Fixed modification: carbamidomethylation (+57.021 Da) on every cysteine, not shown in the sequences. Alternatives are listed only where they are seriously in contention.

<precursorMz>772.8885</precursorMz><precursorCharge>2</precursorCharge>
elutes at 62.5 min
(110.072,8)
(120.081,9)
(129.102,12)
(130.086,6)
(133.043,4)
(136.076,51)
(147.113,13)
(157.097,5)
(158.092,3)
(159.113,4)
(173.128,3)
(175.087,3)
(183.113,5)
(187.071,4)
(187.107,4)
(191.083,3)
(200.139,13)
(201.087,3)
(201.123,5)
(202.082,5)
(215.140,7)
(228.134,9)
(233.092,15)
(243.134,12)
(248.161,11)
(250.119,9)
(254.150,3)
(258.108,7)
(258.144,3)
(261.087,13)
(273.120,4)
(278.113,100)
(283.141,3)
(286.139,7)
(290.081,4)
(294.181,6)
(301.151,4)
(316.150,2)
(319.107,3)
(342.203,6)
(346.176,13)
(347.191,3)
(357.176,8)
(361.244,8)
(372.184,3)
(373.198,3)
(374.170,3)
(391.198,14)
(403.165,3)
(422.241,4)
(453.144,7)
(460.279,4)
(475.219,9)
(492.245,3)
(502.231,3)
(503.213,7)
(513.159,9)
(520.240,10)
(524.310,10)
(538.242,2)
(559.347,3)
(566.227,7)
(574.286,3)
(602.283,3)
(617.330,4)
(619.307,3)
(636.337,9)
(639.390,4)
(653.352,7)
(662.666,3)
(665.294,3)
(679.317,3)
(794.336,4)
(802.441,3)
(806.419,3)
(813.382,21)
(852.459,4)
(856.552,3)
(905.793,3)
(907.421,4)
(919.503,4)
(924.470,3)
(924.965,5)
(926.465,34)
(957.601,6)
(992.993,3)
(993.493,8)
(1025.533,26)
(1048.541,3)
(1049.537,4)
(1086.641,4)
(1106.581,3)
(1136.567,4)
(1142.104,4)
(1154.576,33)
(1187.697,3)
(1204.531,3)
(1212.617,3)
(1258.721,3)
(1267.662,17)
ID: YNIEVLCEYITK (very high)
Modified residues: only the fixed ones | Chemical formula: C70H109N15O22S | Error: +2.1 ppm | Share of listed intensity explained: 63% | Cleavages seen: 10 of 11 | Protein match: protein-synthesizing GTPase (PSYICH_LOCUS9084, A0A9P0GA73) | Protein positions: 231-242 | Observed mass: 1543.762 Da | Stretches of unproven order: Y1-N2
Fragment assignments: 147.113 is y1, 248.161 is y2, 361.244 is y3, 524.310 is y4, 653.352 is y5, 813.382 is y6, 926.465 is y7, 1025.533 is y8, 1154.576 is y9, 1267.662 is y10, 278.113 is b2, 391.198 is b3, 520.240 is b4, 619.307 is b5, 129.102 is y1-H2O, 130.086 is y1-NH3, 1136.567 is y9-H2O, 261.087 is b2-NH3, 374.170 is b3-NH3, 502.231 is b4-H2O, 503.213 is b4-NH3, 602.283 is b5-NH3, 250.119 is a2, 492.245 is a4, 200.139 is int NI-CO, 215.140 is int IT, 228.134 is int NI, 243.134 is int IE, 290.081 is int CE, 342.203 is int IEV, 403.165 is int LCE, 453.144 is int CEY, 566.227 is int LCEY, 133.043 is Imm-C(cam), 136.076 is Imm-Y
Further peaks fit a co-eluting peptide: VGEATETALIVLAEK, 2+, precursor 772.44. Ions: 157.097 is b2, 286.139 is b3, 347.191 is y3, 357.176 is b4, 460.279 is y4, 559.347 is y5, 856.552 is y8, 957.601 is y9, 1086.641 is y10, 1258.721 is y12

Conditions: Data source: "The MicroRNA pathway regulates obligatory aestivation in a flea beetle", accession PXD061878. Origin (species): Psylliodes chrysocephalus. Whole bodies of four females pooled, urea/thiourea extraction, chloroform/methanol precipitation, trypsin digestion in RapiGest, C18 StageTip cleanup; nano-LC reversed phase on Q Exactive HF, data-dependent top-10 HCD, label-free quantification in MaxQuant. The sample: material: whole body, adult females (pool of 4). The proteins had been digested by trypsin. Fragmentation technique: HCD.